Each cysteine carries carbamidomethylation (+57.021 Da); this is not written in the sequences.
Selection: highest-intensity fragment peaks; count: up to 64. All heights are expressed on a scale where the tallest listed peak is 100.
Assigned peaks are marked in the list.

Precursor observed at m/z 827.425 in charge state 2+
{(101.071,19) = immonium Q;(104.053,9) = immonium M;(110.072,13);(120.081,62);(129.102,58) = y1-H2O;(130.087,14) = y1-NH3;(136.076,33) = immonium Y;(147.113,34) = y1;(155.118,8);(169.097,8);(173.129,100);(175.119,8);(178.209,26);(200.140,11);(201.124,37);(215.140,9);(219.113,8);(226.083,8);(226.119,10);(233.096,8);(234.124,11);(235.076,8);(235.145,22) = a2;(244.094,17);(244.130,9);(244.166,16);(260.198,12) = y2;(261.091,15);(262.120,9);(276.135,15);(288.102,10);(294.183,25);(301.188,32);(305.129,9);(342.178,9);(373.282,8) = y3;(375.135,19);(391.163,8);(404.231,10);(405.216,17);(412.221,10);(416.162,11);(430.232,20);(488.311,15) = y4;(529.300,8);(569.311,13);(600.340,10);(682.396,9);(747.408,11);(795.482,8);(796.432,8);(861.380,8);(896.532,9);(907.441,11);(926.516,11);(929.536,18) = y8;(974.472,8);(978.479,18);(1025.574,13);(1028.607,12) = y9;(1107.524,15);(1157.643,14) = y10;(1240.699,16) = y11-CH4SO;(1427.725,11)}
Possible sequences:
1. VYSM[Oxidation]EVDQVVDLLK (prob. 99%)
Modifications: oxidation on M4
Elemental formula: C73H120N16O25S
Theoretical neutral mass: 1652.8331 Da
Order not fixed by the main ion series: V1-M4, D7-V10

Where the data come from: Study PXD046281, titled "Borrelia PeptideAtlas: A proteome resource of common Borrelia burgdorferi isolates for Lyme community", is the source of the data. The sample analysed here came from Borreliella burgdorferi. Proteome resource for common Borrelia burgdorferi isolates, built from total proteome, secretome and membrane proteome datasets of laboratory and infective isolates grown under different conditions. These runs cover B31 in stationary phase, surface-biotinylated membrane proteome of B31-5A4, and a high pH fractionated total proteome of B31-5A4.